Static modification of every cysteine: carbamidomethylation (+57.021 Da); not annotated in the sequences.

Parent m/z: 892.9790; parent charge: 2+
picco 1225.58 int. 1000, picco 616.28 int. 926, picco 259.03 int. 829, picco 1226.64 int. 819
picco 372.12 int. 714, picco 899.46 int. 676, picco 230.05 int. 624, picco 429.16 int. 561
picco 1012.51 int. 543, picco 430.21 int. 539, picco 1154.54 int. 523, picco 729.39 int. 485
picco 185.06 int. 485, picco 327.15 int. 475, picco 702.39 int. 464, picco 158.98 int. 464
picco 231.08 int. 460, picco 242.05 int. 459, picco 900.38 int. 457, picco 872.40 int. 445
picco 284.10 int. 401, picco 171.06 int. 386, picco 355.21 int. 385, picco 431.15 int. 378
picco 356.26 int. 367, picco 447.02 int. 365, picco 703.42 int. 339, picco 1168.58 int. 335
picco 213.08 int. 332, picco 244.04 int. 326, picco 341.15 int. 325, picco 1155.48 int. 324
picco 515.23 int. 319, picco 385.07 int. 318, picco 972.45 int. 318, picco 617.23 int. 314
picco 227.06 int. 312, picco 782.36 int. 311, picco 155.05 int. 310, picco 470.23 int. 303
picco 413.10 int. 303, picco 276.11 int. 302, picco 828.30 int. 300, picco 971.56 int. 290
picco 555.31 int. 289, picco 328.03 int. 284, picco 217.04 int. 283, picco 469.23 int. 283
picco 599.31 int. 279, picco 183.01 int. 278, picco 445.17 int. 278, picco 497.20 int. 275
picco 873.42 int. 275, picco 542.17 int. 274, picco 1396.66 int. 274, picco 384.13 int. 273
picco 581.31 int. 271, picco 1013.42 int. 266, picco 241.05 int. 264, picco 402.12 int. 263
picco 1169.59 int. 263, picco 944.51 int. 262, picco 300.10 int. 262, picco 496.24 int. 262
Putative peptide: EEMGIGGVLGLLWFQK(+8.01)
ID confidence: 0.99
Formula: C77[13C]6H129N17[15N]2O22S | Mass error: +0.7 ppm | Protein's organism: Homo sapiens | Precursor neutral mass: 1783.943 Da | Stretches of unproven order: M3-G4, G7-V8, G10-L11, F14-Q15
Fragment matches:
155.05	y1+
158.98	immonium W
241.05	b2-H2O+
259.03	b2+
372.12	b3-H2O+
429.16	b4-H2O+
430.21	y3+
447.02	b4+
542.17	b5-H2O+
599.31	y4-NH3+ or b6-H2O+
616.28	y4+
729.39	y5+
899.46	y7+
900.38	y7+ 13C
1012.51	y8+
1013.42	y8+ 13C
1168.58	y10+
1169.59	b12+
1225.58	y11+
1226.64	y11+ 13C

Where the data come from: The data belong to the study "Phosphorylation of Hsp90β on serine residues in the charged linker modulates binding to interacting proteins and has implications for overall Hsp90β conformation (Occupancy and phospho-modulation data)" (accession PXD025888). The sample was prepared from Homo sapiens. Instrument for these spectra: Orbitrap Fusion. Low-resolution MS/MS; allow 0.5 m/z on fragment masses.